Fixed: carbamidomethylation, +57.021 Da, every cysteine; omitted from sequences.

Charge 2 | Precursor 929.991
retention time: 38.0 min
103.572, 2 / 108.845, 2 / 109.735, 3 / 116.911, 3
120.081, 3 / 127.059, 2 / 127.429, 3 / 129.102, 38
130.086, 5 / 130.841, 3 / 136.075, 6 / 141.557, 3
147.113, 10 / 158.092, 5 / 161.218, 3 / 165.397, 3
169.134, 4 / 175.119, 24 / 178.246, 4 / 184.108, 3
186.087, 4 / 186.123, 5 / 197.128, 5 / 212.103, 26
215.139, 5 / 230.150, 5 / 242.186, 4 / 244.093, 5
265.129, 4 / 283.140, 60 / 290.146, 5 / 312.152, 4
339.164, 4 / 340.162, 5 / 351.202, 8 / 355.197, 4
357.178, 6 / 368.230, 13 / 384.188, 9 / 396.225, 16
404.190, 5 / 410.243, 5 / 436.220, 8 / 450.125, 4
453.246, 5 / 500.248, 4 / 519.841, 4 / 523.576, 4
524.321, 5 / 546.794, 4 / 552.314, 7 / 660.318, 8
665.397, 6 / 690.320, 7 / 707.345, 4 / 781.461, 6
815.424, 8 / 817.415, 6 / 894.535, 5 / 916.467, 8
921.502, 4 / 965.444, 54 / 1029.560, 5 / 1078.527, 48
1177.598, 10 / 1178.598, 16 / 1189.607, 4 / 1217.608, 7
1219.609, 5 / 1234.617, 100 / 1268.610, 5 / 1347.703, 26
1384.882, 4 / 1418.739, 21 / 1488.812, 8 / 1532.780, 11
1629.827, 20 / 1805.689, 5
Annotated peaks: 158.092 is y1-NH3, 175.119 is y1, 184.108 is int(PN-CO), 186.087 is int(NA), 212.103 is int(PN), 230.150 is b2, 283.140 is int(PNA), 290.146 is y2, 384.188 is int(TPNA), 396.225 is int(PNAI), 404.190 is y3, 453.246 is int(PNAIG), 500.248 is y4-NH3, 552.314 is int(PNAIGV), 690.320 is y5-NH3, 707.345 is y5, 781.461 is b8, 815.424 is y15^2, 894.535 is b9, 965.444 is y8, 1078.527 is y9, 1177.598 is y10, 1234.617 is y11, 1347.703 is y12, 1418.739 is y13, 1532.780 is y14, 1629.827 is y15
Best hit: KTPNAIGVIGSNW(kyn)LNDR
Certainty: 90%
Alternative assignments: none close
Modified residues: oxidation to kynurenine on W13
Monoisotopic mass: 1857.9697 Da
Share of listed intensity explained: 63%
Precursor neutral mass: 1857.967 Da
Residues whose order the peaks leave open: K1-T2, G10-N12, W13-L14

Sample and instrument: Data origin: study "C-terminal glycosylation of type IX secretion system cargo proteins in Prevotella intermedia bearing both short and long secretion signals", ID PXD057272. Material from Prevotella intermedia ATCC 25611 = DSM 20706 was analysed. Peptides were generated by digestion with trypsin. MS/MS acquired on Orbitrap Fusion Lumos.